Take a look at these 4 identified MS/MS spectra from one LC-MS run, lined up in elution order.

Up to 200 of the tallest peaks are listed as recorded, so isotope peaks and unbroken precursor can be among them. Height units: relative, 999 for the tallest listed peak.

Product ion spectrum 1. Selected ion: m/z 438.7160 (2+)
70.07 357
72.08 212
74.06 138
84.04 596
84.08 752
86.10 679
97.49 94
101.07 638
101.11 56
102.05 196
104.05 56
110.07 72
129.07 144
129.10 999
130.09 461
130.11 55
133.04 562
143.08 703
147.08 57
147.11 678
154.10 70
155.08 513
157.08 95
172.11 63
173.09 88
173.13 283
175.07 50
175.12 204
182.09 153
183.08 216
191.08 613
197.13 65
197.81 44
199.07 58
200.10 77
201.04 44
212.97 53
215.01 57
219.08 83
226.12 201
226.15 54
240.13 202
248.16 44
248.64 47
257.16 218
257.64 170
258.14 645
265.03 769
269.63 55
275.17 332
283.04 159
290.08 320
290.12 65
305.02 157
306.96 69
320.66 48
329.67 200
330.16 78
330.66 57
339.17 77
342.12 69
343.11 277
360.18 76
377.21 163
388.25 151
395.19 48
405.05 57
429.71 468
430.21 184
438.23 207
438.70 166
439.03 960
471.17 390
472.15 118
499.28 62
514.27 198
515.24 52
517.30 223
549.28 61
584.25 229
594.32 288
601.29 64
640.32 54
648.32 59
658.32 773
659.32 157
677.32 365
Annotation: 147.11 y1, 275.17 y2, 388.25 y3, 517.30 y4, 677.32 y5, 339.17 y5(2+), 200.10 b2, 129.10 y1-18, 130.09 y1-17, 257.16 y2-18, 258.14 y2-17, 499.28 y4-18, 182.09 b2-18, 183.08 b2-17, 342.12 b3-18, 343.11 b3-17, 471.17 b4-18, 472.15 b4-17, 584.25 b5-18, 101.07 a1, 172.11 a2, 429.71 parent-18(2+), 84.04 immonium E-18, 84.08 immonium K-17, 86.10 immonium L/I, 101.11 immonium K, 102.05 immonium E, 133.04 immonium C(cam), 130.11 y1-18+i, 430.21 parent-18(2+)+i
Proposed sequence: QAC[Carbamidomethyl]EIQK (0.99)
PTMs: carbamidomethylation on C3; Calculated monoisotopic mass: 875.4171 Da; Bond coverage: 5 of 6; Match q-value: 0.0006; Residues whose order the peaks leave open: Q1-A2

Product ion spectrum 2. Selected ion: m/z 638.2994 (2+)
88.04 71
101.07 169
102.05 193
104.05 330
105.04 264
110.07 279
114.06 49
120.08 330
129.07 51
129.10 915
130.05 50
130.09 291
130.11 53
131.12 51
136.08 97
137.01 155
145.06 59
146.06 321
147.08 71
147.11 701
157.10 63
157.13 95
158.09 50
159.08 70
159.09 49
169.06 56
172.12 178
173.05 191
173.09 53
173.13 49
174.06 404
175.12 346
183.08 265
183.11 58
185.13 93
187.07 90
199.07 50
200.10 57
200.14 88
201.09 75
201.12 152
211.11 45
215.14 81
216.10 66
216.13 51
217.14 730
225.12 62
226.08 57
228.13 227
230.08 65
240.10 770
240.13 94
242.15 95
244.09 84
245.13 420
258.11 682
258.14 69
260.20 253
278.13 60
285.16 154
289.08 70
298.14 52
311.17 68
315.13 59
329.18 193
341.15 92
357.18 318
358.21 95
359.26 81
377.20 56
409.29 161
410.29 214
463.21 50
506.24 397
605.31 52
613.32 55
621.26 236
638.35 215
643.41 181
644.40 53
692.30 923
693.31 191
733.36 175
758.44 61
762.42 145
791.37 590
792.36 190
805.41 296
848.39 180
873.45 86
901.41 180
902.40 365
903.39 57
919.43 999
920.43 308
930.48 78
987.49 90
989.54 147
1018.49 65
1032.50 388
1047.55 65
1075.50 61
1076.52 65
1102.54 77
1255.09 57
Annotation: 147.11 y1, 260.20 y2, 359.26 y3, 643.41 y6, 758.44 y7, 873.45 y8, 930.48 y9, 987.49 y10, 1102.54 y11, 174.06 b1, 289.08 b2, 129.10 y1-18, 130.09 y1-17, 146.06 a1, 88.04 immonium D, 104.05 immonium M, 130.11 y1-18+i
Proposed sequence: [Acetyl]-MDGGDDGNLVIK (0.99)
PTMs: acetylation on the N-terminus; Calculated monoisotopic mass: 1274.5813 Da; Bond coverage: 9 of 11; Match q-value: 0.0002; Residues whose order the peaks leave open: G7-L9
Likely also present: MLLADQGQSWK/2 at m/z 638.82, with 245.13 b2, 358.21 b3, 733.36 y6, 848.39 y7, 919.43 y8, 1032.50 y9

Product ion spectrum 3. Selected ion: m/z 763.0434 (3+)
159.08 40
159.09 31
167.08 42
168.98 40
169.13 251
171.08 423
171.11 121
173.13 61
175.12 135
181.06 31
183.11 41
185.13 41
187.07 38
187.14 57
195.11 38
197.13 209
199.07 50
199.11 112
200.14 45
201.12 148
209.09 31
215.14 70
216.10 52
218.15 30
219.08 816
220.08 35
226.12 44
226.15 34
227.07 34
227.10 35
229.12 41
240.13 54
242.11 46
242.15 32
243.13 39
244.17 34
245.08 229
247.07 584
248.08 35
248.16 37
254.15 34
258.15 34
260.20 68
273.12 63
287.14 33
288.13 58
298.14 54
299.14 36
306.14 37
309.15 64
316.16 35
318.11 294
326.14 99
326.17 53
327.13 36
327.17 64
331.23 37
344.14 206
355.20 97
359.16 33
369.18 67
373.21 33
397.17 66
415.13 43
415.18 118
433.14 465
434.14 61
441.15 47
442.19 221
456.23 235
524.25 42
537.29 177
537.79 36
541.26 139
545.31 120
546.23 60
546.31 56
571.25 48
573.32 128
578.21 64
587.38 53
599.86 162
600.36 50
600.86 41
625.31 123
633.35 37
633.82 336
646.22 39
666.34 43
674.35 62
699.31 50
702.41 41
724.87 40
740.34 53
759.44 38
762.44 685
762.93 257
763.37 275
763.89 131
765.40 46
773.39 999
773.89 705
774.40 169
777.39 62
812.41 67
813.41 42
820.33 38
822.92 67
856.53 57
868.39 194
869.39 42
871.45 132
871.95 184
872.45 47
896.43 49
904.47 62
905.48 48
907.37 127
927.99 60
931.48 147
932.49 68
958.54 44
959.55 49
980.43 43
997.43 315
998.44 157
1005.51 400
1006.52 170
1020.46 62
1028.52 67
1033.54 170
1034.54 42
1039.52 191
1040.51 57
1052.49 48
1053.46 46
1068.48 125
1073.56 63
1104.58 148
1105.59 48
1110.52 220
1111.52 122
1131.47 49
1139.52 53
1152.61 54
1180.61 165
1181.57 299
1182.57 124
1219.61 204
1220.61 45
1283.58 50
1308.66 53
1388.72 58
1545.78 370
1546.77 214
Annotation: 260.20 y2, 331.23 y3, 587.38 y5, 702.41 y6, 904.47 y8, 1005.51 y9, 1104.58 y10, 1219.61 y11, 1545.78 y14, 773.39 y14(2+), 822.92 y15(2+), 871.45 y16(2+), 927.99 y17(2+), 247.07 b2, 318.11 b3, 433.14 b4, 546.23 b5, 415.13 b4-18, 219.08 a2, 309.15 int(PTQ-18), 326.17 int(DLP), 327.17 int(PTQ), 359.16 int(DDK), 442.19 int(PTQD), 541.26 int(PTQDV), 220.08 a2+i, 248.08 b2+i, 434.14 b4+i, 773.89 y14(2+)+i, 774.40 y14(2+)+2i, 871.95 y16(2+)+i, 872.45 y16(2+)+2i, 905.48 y8+i, 1006.52 y9+i, 1105.59 y10+i, 1220.61 y11+i
Proposed sequence: DMADLPVPTQDVTSDDKQALK (0.99)
PTMs: none; Calculated monoisotopic mass: 2286.1049 Da; Bond coverage: 14 of 20; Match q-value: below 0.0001; Residues whose order the peaks leave open: D1-M2, P8-Q10, S14-D15, K17-Q18, L20-K21

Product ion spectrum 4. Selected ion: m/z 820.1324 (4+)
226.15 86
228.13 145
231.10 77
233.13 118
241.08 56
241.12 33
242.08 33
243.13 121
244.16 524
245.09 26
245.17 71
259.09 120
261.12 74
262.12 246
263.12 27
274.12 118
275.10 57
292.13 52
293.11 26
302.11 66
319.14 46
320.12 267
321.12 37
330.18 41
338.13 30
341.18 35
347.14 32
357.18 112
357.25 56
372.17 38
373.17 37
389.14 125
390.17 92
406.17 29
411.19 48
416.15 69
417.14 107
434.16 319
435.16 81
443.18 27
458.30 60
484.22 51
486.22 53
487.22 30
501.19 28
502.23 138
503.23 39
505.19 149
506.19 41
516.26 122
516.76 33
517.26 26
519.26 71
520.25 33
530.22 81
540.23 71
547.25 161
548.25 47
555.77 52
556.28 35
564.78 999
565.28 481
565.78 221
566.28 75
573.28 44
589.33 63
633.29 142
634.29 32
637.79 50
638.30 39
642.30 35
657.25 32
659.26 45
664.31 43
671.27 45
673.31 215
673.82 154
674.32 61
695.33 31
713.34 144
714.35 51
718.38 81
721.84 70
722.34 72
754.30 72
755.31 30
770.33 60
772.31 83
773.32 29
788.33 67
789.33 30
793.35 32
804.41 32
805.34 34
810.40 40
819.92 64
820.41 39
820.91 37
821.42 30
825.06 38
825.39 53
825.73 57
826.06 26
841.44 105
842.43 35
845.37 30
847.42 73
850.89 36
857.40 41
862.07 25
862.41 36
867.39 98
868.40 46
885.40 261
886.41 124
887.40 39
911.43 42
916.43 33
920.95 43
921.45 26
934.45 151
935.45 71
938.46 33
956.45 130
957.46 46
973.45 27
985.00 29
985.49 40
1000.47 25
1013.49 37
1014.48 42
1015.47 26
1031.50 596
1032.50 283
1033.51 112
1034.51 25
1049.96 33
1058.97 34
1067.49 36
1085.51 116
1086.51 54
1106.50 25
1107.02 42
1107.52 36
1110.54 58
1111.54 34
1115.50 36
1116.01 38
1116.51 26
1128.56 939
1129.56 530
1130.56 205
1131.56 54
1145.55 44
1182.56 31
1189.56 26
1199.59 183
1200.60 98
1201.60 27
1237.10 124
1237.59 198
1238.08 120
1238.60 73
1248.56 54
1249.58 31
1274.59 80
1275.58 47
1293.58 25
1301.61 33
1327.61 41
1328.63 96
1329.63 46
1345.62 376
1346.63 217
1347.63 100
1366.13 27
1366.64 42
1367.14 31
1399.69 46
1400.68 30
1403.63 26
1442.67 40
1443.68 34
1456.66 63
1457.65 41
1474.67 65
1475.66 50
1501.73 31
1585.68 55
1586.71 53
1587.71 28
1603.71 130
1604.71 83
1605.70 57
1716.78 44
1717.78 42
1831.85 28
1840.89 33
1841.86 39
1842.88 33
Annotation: 244.16 y2, 357.25 y3, 458.30 y4, 589.33 y5, 718.38 y6, 847.42 y7, 934.45 y8, 1031.50 y9, 516.26 y9(2+), 1128.56 y10, 564.78 y10(2+), 1199.59 y11, 1328.63 y12, 1840.89 y17, 920.95 y17(2+), 985.00 y18(2+), 1107.02 y20(2+), 825.06 y22(3+), 1301.61 y23(2+), 1366.13 y24(2+), 320.12 b3, 434.16 b4, 547.25 b5, 805.34 b7, 226.15 y2-18, 916.43 y8-18, 1013.49 y9-18, 1014.48 y9-17, 1110.54 y10-18, 555.77 y10-18(2+), 1182.56 y11-17, 302.11 b3-18, 416.15 b4-18, 417.14 b4-17, 530.22 b5-17, 292.13 a3, 406.17 a4, 228.13 int(NI), 231.10 int(EE-28), 233.13 int(PY-28), 241.08 int(EE-18), 243.13 int(IE), 259.09 int(EE), 261.12 int(PY), 262.12 int(FN), 275.10 int(YE-18), 293.11 int(YE), 319.14 int(GFN), 341.18 int(DKP), 357.18 int(NIE), 372.17 int(IEE), 373.17 int(EDK), 390.17 int(EPY), 411.19 int(PPSE), 443.18 int(PSEE), 486.22 int(NIEE), 505.19 int(PYED), 540.23 int(PPSEE), 633.29 int(PYEDK), 642.30 int(PDKTAE), 671.27 int(PPSEEM), 245.17 y2+i, 263.12 int(FN)+i, 321.12 b3+i, 435.16 b4+i, 487.22 int(NIEE)+i, 506.19 int(PYED)+i, 516.76 y9(2+)+i, 517.26 y9(2+)+2i, 548.25 b5+i, 556.28 y10-18(2+)+i, 565.28 y10(2+)+i, 565.78 y10(2+)+2i, 566.28 y10(2+)+3i, 634.29 int(PYEDK)+i, 825.39 y22(3+)+i, 825.73 y22(3+)+2i, 826.06 y22(3+)+3i, 921.45 y17(2+)+i, 935.45 y8+i, 985.49 y18(2+)+i, 1032.50 y9+i, 1033.51 y9+2i, 1034.51 y9+3i, 1107.52 y20(2+)+i, 1111.54 y10-18+i, 1129.56 y10+i, 1130.56 y10+2i, 1131.56 y10+3i, 1200.60 y11+i, 1201.60 y11+2i, 1329.63 y12+i, 1366.64 y24(2+)+i, 1367.14 y24(2+)+2i
Proposed sequence: DGFNIEEPYEDKPDKTAEAPPSEEMTLPK (0.99)
PTMs: none; Calculated monoisotopic mass: 3276.5020 Da; Bond coverage: 19 of 28; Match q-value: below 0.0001; Residues whose order the peaks leave open: D1-F3, P8-Y9, E10-D11, P13-A17, P28-K29

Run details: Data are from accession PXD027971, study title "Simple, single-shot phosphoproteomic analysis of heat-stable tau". The study's record names Macaca mulatta and Rattus norvegicus. Conditions of this sample: material: dorsolateral prefrontal cortex; time: 25.3 years of age; age group: aged; extract: heat-stable fraction, total lysate (unenriched). The digest was prepared with trypsin. MS/MS acquired on Q Exactive.